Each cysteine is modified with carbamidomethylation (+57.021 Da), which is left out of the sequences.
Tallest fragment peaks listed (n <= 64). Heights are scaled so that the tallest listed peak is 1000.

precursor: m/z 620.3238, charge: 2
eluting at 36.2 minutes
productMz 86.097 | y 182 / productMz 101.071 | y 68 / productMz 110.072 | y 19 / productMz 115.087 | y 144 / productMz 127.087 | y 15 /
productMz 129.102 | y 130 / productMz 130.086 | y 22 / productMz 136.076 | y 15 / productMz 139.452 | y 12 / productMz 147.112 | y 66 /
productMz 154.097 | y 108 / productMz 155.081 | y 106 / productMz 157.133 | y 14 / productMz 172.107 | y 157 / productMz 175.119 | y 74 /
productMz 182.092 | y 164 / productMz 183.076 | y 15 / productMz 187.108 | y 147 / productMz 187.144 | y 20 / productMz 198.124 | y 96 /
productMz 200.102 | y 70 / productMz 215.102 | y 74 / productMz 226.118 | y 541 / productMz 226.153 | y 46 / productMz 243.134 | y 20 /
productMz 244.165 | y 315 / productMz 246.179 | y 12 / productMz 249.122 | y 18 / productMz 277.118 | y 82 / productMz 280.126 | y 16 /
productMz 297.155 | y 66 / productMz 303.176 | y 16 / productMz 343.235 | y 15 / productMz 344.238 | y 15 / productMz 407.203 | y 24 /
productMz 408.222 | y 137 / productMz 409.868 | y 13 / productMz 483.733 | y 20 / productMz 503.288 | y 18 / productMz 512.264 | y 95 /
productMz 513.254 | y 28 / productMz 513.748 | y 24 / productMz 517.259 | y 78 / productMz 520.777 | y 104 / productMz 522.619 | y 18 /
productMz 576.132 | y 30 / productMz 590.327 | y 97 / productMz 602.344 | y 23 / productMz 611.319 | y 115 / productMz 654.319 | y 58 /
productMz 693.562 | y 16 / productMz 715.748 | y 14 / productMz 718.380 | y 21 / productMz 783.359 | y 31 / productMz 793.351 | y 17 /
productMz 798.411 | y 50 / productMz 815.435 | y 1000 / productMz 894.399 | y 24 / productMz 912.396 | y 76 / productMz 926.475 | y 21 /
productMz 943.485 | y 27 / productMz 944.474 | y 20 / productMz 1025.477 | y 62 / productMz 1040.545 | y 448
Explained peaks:
* 175.119 = y1
* 303.176 = y2
* 503.288 = y4
* 590.327 = y5
* 718.380 = y6
* 815.435 = y7
* 408.222 = y7++
* 943.485 = y8
* 1040.545 = y9
* 520.777 = y9++
* 200.102 = b2
* 297.155 = b3
* 798.411 = y7-NH3
* 926.475 = y8-NH3
* 512.264 = y9-NH3++
* 182.092 = b2-H2O
* 183.076 = b2-NH3
* 280.126 = b3-NH3
* 407.203 = b4-H2O
* 101.071 = a1
* 172.107 = a2
* 611.319 = p-H2O++
* 198.124 = internal PQ-CO
* 226.118 = internal PQ
* 86.097 = L/I immonium
Peptide call: QAPQPQSSLQR
P(correct): 99%
PTMs: none
Theoretical neutral mass: 1238.6367 Da
Error: -3.0 ppm
Taxon: Mus musculus
Measured neutral mass: 1238.633 Da

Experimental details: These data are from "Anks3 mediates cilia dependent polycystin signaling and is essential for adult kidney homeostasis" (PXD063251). The sample is from Mus musculus. Sample conditions: strain: Pkd1 flox/flox; Pax8rtTA; TetOCre; material: primary kidney cell culture; extract: anti-Anks3 immunoprecipitate, 75 kDa gel band. Proteolysis: trypsin. MS/MS acquired on Q Exactive Plus.